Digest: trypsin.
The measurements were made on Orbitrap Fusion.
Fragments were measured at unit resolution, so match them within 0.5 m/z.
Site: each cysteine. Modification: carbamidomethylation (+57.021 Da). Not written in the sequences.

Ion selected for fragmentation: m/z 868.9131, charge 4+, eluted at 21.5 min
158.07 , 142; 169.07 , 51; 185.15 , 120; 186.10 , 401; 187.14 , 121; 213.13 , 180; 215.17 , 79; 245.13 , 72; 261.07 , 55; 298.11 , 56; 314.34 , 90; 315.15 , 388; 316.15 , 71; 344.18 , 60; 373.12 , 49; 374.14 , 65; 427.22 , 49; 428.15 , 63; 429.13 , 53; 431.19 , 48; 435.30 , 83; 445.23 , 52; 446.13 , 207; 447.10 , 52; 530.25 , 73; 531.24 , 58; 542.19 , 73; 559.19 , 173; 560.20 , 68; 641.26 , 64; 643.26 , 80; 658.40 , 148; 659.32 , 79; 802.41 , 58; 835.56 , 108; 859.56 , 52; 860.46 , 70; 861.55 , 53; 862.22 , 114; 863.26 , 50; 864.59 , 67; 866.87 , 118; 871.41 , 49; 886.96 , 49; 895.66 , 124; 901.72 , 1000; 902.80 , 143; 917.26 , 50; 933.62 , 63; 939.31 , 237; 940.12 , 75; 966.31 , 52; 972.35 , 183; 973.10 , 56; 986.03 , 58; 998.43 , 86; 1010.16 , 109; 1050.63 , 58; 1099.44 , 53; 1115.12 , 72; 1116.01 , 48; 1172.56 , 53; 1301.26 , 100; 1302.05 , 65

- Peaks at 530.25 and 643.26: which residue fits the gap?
  The match is leucine or isoleucine (L/I): gap 113.01, residue mass 113.08.

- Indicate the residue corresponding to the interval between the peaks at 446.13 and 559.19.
  The step is 113.06; leucine or isoleucine (L/I) has residue mass 113.08 and matches it.

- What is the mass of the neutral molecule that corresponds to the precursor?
  Neutral mass = 4 × (m/z − 1.00728) = 3471.623 Da.

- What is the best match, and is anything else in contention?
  {"NAEMLVITPCDEENEKEGKGETEPEIVQQR": "99%"}

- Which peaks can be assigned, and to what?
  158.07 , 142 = a(2) or y(1)-NH3; 169.07 , 51 = b(2)-NH3; 185.15 , 120 = none; 186.10 , 401 = b(2); 187.14 , 121 = none; 213.13 , 180 = none; 215.17 , 79 = none; 245.13 , 72 = none; 261.07 , 55 = none; 298.11 , 56 = b(3)-NH3; 314.34 , 90 = none; 315.15 , 388 = b(3); 316.15 , 71 = none; 344.18 , 60 = none; 373.12 , 49 = none; 374.14 , 65 = none; 427.22 , 49 = none; 428.15 , 63 = b(4)-H2O; 429.13 , 53 = none; 431.19 , 48 = y(3); 435.30 , 83 = y(7)++; 445.23 , 52 = none; 446.13 , 207 = b(4); 447.10 , 52 = b(4) 13C; 530.25 , 73 = y(4); 531.24 , 58 = none; 542.19 , 73 = b(5)-NH3; 559.19 , 173 = b(5); 560.20 , 68 = b(5) 13C; 641.26 , 64 = b(6)-NH3; 643.26 , 80 = y(5); 658.40 , 148 = b(6); 659.32 , 79 = b(6) 13C; 802.41 , 58 = none; 835.56 , 108 = y(21)+++; 859.56 , 52 = none; 860.46 , 70 = none; 861.55 , 53 = none; 862.22 , 114 = none; 863.26 , 50 = none; 864.59 , 67 = none; 866.87 , 118 = none; 871.41 , 49 = none; 886.96 , 49 = none; 895.66 , 124 = none; 901.72 , 1000 = y(23)+++; 902.80 , 143 = none; 917.26 , 50 = none; 933.62 , 63 = none; 939.31 , 237 = y(24)+++; 940.12 , 75 = none; 966.31 , 52 = none; 972.35 , 183 = y(25)+++; 973.10 , 56 = none; 986.03 , 58 = y(17)++; 998.43 , 86 = y(8); 1010.16 , 109 = y(26)+++; 1050.63 , 58 = y(18)++; 1099.44 , 53 = y(9); 1115.12 , 72 = y(19)++; 1116.01 , 48 = none; 1172.56 , 53 = y(20)++; 1301.26 , 100 = y(22)++; 1302.05 , 65 = none

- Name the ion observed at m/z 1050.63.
  The signal at m/z 1050.63 corresponds to y(18)++, namely the last 18 residues (ENEKEGKGETEPEIVQQR), charge 2+.

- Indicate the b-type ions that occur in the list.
  b2, b3, b4, b5 and b6.

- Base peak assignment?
  The identity of the m/z 901.72 peak is y(23)+++: the last 23 residues (TPCDEENEKEGKGETEPEIVQQR), charge 3+.